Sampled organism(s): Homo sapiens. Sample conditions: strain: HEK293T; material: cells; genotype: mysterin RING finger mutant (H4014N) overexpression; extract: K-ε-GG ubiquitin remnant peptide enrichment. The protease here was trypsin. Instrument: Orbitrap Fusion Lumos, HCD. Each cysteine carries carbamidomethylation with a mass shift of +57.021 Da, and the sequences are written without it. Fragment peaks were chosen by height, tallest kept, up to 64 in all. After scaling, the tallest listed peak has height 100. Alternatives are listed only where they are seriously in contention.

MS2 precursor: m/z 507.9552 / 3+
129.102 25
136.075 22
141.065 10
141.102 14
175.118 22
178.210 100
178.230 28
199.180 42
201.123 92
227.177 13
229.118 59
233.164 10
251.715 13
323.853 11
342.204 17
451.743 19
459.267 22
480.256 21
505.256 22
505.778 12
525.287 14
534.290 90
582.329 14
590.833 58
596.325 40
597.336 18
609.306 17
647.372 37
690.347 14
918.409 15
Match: DLLIGTAK[GG]HGLNR
Certainty: 99%
Competing matches: none
Chemical formula: C65H112N22O20 | Monoisotopic mass: 1520.8423 Da | Intensity explained: 58% | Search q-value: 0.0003 | Source protein: Chromodomain-helicase-DNA-binding protein 6 (CHD6, Q8TD26) | Position in protein: 1583-1595 | Species: Homo sapiens | Precursor neutral mass: 1520.844 Da | Order not shown by the fragments: D1-L2, T6-K8, G10-N12
Annotated peaks: 201.123 -> a2, 534.290 -> y9 2+, 229.118 -> b2, 590.833 -> y10 2+, 199.180 -> int(LL-CO), 596.325 -> y5, 647.372 -> y11 2+, 459.267 -> y4, 175.118 -> y1, 342.204 -> b3, 525.287 -> y9-H2O 2+, 227.177 -> int(LL), 505.778 -> y8 2+